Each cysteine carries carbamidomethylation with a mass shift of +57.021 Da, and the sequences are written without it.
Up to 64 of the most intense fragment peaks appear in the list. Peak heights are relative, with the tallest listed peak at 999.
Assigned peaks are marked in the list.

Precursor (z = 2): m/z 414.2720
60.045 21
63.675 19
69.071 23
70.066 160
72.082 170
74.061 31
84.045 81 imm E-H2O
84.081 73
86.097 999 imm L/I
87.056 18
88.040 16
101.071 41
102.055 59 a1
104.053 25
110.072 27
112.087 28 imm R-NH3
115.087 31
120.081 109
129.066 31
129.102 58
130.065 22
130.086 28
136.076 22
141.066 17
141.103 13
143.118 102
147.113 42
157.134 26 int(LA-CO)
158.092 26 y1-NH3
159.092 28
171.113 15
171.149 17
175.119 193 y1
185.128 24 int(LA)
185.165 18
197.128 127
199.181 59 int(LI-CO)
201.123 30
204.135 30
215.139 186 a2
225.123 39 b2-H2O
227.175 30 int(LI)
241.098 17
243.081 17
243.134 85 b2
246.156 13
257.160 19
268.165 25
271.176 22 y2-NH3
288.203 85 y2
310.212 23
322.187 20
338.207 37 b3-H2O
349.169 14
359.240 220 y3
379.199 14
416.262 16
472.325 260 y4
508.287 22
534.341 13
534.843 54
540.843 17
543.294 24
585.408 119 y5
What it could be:
* ELILAIR, high, 98%
Mods: none | Calculated mass: 826.5276 Da | Precursor mass error: +2.2 ppm | Intensity explained: 61% | Backbone bonds with an ion: 5 of 6 | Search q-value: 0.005

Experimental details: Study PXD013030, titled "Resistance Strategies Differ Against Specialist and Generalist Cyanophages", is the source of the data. Experimental condition: organism: Synechococcus; treatment: cyanophage infection. Proteins were proteolysed with trypsin. Fragmentation by HCD; spectra measured on Q Exactive.